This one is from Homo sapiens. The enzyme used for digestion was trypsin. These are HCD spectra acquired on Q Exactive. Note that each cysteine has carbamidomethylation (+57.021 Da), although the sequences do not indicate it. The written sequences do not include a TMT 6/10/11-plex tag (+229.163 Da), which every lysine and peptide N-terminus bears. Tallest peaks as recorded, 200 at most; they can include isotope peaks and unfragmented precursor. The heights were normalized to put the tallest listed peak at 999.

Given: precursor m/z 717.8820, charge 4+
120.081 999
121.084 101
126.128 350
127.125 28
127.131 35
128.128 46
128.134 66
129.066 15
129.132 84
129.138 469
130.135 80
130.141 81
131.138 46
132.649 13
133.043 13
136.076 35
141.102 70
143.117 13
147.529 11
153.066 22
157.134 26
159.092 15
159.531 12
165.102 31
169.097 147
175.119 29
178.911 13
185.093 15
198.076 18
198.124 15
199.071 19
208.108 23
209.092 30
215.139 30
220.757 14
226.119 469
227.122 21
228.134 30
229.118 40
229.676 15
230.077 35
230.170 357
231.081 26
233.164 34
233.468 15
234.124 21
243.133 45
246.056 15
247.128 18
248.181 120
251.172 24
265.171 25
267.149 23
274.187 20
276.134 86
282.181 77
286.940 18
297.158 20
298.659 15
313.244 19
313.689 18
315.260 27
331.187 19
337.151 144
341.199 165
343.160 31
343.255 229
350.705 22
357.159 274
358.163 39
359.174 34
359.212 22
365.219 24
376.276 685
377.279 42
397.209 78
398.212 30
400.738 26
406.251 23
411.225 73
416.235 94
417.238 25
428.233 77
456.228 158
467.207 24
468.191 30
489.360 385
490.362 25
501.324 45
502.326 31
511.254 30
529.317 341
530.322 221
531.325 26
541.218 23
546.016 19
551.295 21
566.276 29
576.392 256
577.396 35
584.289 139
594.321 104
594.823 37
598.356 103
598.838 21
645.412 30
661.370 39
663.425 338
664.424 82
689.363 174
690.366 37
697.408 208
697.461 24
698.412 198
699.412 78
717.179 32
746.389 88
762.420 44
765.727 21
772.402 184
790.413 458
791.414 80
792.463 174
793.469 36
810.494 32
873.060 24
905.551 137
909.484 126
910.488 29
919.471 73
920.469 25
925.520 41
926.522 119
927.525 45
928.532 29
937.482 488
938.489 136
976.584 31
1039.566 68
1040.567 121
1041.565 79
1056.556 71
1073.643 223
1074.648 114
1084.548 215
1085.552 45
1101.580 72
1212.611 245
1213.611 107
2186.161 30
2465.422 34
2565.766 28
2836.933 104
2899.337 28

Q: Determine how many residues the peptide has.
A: 20 residues.

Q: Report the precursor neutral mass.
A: 2867.499 Da, obtained as 4 × (m/z − 1.00728).

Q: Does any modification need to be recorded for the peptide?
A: No modification to report.

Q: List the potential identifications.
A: LWCTFFQPQMVQPALESSLK
Reliability: 0.99

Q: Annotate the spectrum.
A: 120.081 [immonium F]; 121.084 [immonium F isotope]; 126.128 [reporter]; 127.125 [reporter]; 127.131 [reporter]; 128.128 [reporter]; 128.134 [reporter]; 129.132 [reporter]; 129.138 [reporter]; 130.135 [reporter]; 130.141 [reporter]; 131.138 [reporter]; 133.043 [immonium C(cam)]; 141.102 [int. PA-CO]; 159.092 [immonium W]; 169.097 [int. PA]; 198.124 [int. QP-CO]; 215.139 [int. LE-CO]; 226.119 [int. QP]; 227.122 [int. QP isotope]; 228.134 [int. VQ]; 230.170 [tag ion]; 243.133 [int. LE]; 276.134 [int. FQ]; 282.181 [int. PAL]; 297.158 [int. QPA]; 315.260 [a_1]; 343.255 [b_1]; 357.159 [int. PQM]; 358.163 [int. PQM isotope]; 359.174 [int. QMV]; 376.276 [y_1]; 377.279 [y_1 isotope]; 411.225 [int. PALE]; 456.228 [int. PQMV]; 489.360 [y_2]; 490.362 [y_2 isotope]; 576.392 [y_3]; 577.396 [y_3 isotope]; 584.289 [int. PQMVQ]; 645.412 [y_4-H2O]; 661.370 [a_3]; 663.425 [y_4]; 664.424 [y_4 isotope]; 689.363 [b_3]; 690.366 [b_3 isotope]; 762.420 [a_4]; 772.402 [b_4-H2O]; 790.413 [b_4]; 791.414 [b_4 isotope]; 792.463 [y_5]; 793.469 [y_5 isotope]; 905.551 [y_6]; 909.484 [a_5]; 910.488 [a_5 isotope]; 919.471 [b_5-H2O]; 920.469 [b_5-H2O isotope]; 937.482 [b_5]; 938.489 [b_5 isotope]; 976.584 [y_7]; 1056.556 [a_6]; 1073.643 [y_8]; 1074.648 [y_8 isotope]; 1084.548 [b_6]; 1085.552 [b_6 isotope]; 1212.611 [b_7]; 1213.611 [b_7 isotope]

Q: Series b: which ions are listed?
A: b1, b3, b4, b5, b6 and b7.

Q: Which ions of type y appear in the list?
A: y1, y2, y3, y4, y5, y6, y7 and y8.

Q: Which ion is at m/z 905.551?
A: Identity of m/z 905.551: y_6 - the last 6 residues (LESSLK), charge 1+.